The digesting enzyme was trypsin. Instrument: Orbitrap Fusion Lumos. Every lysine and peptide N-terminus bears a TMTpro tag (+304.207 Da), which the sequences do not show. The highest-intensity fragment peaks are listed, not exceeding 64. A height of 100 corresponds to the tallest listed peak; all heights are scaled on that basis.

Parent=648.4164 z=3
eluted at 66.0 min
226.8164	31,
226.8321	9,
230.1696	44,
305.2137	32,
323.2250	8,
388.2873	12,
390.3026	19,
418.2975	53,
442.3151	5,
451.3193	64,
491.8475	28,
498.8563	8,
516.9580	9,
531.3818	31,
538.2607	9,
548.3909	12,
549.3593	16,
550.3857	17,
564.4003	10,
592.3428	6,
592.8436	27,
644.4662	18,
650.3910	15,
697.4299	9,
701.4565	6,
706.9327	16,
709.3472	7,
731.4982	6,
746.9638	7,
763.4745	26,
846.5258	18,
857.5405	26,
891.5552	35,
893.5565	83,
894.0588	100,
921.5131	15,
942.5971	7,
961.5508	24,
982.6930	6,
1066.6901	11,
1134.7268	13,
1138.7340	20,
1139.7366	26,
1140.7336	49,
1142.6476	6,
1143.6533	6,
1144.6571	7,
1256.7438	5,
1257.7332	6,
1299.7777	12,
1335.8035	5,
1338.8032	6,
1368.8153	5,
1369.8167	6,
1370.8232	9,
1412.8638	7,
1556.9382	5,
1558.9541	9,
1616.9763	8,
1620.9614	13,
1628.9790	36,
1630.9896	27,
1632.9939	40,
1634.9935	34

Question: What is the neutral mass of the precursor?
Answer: Mass (neutral) 1942.227 Da, computed as (m/z − 1.00728) × 3.

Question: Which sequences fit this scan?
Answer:
* IILSDDKVK (almost certain)

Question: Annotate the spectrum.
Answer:
451.32  y1
418.30  b1
305.21  whole tag
531.38  b2
491.85  y3 2+
763.47  y8 2+
961.55  b6
390.30  a1
846.53  b5
644.47  b3
550.39  y2
706.93  y7 2+
549.36  y4 2+
650.39  y6 2+
1299.78  y6
697.43  b7 2+
1412.86  y7
746.96  b8 2+
982.69  y3
731.50  b4